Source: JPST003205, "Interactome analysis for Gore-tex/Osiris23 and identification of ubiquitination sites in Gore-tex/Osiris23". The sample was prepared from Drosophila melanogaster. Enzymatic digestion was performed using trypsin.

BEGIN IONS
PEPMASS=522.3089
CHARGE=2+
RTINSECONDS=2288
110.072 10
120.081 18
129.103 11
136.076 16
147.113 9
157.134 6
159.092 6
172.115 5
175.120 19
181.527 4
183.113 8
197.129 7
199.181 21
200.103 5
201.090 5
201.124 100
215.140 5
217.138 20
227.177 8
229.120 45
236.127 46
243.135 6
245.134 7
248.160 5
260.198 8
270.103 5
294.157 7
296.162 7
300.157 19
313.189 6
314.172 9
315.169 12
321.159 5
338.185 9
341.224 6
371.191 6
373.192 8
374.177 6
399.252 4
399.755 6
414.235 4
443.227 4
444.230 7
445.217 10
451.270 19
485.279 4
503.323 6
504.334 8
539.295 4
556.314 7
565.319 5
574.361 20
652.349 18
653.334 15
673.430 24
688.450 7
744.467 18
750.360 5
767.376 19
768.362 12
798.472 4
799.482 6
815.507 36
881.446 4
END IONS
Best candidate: DLAAVSNLLK, 0.99
Mods: none; Chemical formula: C46H82N12O15; Calculated mass: 1042.6023 Da; Precursor mass error: +0.9 ppm; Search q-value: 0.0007; Organism: Drosophila melanogaster; Measured neutral mass: 1042.603 Da; Stretches of unproven order: D1-L2, S6-L8
Annotated peaks:
129.103	y1-H2O
147.113	y1
201.124	a2
229.120	b2
260.198	y2
300.157	b3
315.169	internal SNL
371.191	b4
399.252	y8-H2O 2+
414.235	internal VSNL
539.295	b6-H2O
574.361	y5
653.334	b7-H2O
673.430	y6
744.467	y7
798.472	y8-NH3
815.507	y8
Likely also present: MIQALELDSNLYR/3 at m/z 522.60, with y1 175.120, b2 245.134, y2 338.185, b3 373.192, b4 444.230, y3 451.270, y5 652.349, y6 767.376